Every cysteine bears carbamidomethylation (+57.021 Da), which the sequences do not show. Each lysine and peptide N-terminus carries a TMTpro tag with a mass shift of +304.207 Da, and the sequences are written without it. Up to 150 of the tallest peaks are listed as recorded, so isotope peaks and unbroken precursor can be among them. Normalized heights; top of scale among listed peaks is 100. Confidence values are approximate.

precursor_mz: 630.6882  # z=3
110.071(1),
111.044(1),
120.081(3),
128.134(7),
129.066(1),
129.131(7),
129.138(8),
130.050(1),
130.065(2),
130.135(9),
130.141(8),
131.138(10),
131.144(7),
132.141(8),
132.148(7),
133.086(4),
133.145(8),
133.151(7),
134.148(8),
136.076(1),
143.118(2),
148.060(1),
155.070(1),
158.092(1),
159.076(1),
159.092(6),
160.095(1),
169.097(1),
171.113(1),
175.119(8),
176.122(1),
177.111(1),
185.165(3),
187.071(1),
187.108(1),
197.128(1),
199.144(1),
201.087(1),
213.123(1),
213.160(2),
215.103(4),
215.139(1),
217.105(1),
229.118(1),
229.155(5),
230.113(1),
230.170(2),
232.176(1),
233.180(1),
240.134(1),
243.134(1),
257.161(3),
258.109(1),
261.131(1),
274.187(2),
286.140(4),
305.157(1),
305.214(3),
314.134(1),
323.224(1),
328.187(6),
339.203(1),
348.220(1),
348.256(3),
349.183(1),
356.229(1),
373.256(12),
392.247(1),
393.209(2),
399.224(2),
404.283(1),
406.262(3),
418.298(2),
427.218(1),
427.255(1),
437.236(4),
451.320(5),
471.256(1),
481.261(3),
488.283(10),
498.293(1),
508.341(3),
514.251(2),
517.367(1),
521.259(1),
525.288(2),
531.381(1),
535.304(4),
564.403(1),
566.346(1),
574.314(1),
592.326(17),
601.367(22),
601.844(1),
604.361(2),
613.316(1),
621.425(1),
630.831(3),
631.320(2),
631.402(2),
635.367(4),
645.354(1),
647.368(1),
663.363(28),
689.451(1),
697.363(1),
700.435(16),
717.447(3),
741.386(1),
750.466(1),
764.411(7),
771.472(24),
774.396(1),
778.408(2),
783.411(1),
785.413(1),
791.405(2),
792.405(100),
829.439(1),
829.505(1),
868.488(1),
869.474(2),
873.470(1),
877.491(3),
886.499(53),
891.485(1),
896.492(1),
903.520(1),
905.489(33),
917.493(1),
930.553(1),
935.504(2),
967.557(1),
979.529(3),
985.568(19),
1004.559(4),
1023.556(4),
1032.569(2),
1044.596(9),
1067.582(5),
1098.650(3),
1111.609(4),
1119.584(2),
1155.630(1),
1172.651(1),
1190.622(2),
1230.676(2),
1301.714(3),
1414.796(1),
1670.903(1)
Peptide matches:
  TEGAELVDAVLDVVR [firm, 99%]
Modifications: only the fixed ones
Monoisotopic mass: 1889.0430 Da
Precursor mass error: -0.1 ppm
Bond coverage: 14 of 14
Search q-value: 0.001
From protein: Tubulin beta chain (Tubb4a, A6KQR9)
Protein positions: 107-121
Neutral mass: 1889.043 Da
Order not shown by the fragments: none
Labelled peaks: y1 175.119, y2 274.187, y3 373.256, y4 488.283, y5 601.367, y6 700.435, y7 771.472, y8 886.499, y9 985.568, y10 1098.650, b1 406.262, b2 535.304, b3 592.326, b4 663.363, b5 792.405, b6 905.489, b7 1004.559, b8 1119.584, b9 1190.622, y1-NH3 158.092, y2-NH3 257.161, y3-NH3 356.229, y4-NH3 471.256, y8-H2O 868.488, y8-NH3 869.474, y9-H2O 967.557, b3-H2O 574.314, b4-H2O 645.354, b5-H2O 774.396, a4 635.367, a5 764.411, a6 877.491, internal-GA 129.066, internal-AV-CO 143.118, internal-EG-CO 159.076, internal-AV 171.113, internal-LV-CO 185.165, internal-EG 187.071, internal-VD-CO 187.108, internal-VV 199.144, internal-AE 201.087, internal-LV 213.160, internal-VD 215.103, internal-EL-CO 215.139, internal-LD 229.118, internal-EL 243.134, internal-EGA 258.109, internal-VDA 286.140, internal-LVD 328.187, internal-LVDA 399.224, internal-VLDV 427.255, whole tag 305.214, reporter 128.134, reporter 129.131, reporter 129.138, reporter 130.135, reporter 130.141, reporter 131.138, reporter 131.144, reporter 132.141, reporter 132.148, reporter 133.145, reporter 133.151, reporter 134.148, y1 M+1 176.122

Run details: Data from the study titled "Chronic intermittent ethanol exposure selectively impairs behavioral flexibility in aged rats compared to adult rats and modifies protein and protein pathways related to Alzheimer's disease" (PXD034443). Sample from Rattus norvegicus. The sample: material: hippocampus; time: aged (70 weeks old at start); tmt mix: ethanol gavage and water gavage rats; fraction: 22. The proteins were cleaved with trypsin. The mass spectrometer used for acquisition was Q Exactive HF.